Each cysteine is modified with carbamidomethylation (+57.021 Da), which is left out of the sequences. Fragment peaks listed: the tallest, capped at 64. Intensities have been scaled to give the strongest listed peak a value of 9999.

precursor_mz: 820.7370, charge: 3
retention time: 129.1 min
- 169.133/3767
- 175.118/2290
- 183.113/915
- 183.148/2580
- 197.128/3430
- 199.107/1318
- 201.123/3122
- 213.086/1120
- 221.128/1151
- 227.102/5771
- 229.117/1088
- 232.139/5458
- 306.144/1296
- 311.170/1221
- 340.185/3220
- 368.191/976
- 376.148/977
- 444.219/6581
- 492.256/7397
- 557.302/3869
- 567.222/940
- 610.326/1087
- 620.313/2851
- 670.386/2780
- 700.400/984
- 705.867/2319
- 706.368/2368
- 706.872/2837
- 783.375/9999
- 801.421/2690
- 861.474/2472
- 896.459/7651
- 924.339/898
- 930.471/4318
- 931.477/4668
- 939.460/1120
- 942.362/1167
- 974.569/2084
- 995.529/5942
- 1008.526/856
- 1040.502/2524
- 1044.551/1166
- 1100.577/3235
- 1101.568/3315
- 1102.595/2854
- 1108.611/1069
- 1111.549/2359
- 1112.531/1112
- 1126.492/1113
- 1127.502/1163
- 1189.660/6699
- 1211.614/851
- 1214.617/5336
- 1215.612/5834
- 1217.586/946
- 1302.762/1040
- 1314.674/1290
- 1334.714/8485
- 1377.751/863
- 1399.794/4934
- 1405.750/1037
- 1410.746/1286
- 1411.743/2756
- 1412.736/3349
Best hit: TFCGTPDYIAPEIVLYQPYGR
ID confidence: 99%
Mods: only the fixed ones; Formula: C114H166N26O33S; Error: +2.5 ppm; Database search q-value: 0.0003; Protein match: protein kinase C (MEDL_52738, A0A8S3U3G8); Protein positions: 444-464; Measured neutral mass: 2459.189 Da; Order taken from the database: T1-T5, P6-Y8, P11-E12, P18-Y19
Identified fragments:
783.375: y6
1334.714: y11
896.459: y7
492.256: y4
995.529: y8
232.139: y2
340.185: PEI internal
620.313: y5
175.118: y1
942.362: b8
1127.502: b10 iso1
221.128: a2
1126.492: b10
610.326: y10-H2O 2+
1108.611: y9
1405.750: y12
376.148: PDY internal
567.222: b5

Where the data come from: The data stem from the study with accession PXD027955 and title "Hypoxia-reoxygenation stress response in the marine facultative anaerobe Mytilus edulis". The sample analysed here came from Mytilus edulis. Recorded for this sample: material: digestive gland mitochondria; extract: phosphoprotein enrichment; treatment: hypoxia-reoxygenation (10 min anoxia, 15 min reoxygenation). Digestion was done with trypsin. Instrument | Q Exactive.